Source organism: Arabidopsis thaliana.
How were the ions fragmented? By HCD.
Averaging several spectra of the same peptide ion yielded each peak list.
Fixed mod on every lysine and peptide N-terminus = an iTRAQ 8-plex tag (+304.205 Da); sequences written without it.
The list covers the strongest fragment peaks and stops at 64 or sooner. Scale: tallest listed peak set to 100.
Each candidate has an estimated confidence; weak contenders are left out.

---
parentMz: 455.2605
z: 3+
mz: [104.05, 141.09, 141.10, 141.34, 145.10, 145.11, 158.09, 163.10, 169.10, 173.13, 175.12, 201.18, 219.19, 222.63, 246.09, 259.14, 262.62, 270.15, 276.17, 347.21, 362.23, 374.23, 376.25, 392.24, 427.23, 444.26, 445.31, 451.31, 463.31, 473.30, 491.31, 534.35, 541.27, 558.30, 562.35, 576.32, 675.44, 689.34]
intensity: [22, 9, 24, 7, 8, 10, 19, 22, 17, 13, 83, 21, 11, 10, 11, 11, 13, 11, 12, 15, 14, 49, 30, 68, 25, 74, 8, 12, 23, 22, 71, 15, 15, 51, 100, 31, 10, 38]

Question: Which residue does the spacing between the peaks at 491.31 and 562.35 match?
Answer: Measured gap 71.04 versus residue mass 71.04: a match to alanine (A).

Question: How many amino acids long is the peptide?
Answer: A total of 10 residues.

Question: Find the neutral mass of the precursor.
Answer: 1362.760 Da. Working: subtract the proton mass 1.00728 from the m/z, then multiply by 3.

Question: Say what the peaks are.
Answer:
175.12 → y1 +R
276.17 → y2 +T
347.21 → y3 +A
444.26 → y4 +P
222.63 → y4^2
558.30 → y5 +N
689.34 → y6 +M
392.24 → b1 +S
491.31 → b2 +V
562.35 → b3 +A
675.44 → b4 +I
158.09 → y1-17
259.14 → y2-17
427.23 → y4-17
541.27 → y5-17
473.30 → b2-18
463.31 → a2
534.35 → a3
141.10 → internal PA-28
169.10 → internal PA
246.09 → internal MN
270.15 → internal PAT
104.05 → imm(M)

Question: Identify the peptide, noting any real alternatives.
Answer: SVAIMNPATR
Match confidence: 99%